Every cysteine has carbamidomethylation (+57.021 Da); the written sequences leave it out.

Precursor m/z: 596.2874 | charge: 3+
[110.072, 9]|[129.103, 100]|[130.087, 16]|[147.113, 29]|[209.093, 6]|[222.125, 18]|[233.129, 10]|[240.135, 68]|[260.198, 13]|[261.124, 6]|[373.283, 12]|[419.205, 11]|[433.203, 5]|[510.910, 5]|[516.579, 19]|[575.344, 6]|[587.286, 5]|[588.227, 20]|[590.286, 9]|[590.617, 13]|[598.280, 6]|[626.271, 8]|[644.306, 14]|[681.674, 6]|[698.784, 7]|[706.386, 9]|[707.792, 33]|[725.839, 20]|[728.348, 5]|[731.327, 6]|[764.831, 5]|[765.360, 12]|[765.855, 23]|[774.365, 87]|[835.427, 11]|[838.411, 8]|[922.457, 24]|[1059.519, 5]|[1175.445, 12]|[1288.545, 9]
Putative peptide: (-17.03)-QKPYNNHSEMSDLLK, confident, 99%
Molecular formula: C77H119N21O26S
Intensity explained: 87%
Taxon: Homo sapiens
Order not shown by the fragments: S11-D12
Peak assignments: 110.072 H immonium; 129.103 y1-H2O; 130.087 y1-NH3; 147.113 y1; 222.125 b2-H2O; 233.129 int. PY-CO; 240.135 b2; 260.198 y2; 261.124 int. PY; 373.283 y3; 433.203 b7 2+; 516.579 y13 3+; 575.344 y5; 587.286 y10 2+; 590.286 p-H2O 3+; 590.617 p-NH3 3+; 626.271 int. PYNNH; 644.306 y11 2+; 698.784 b12-H2O 2+; 706.386 y6; 707.792 b12 2+; 725.839 y12 2+; 765.360 y13-H2O 2+; 765.855 y13-NH3 2+; 774.365 y13 2+; 835.427 y7; 838.411 y14 2+; 922.457 y8; 1059.519 y9

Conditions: The specimen is from Homo sapiens. Which fragmentation method? HCD.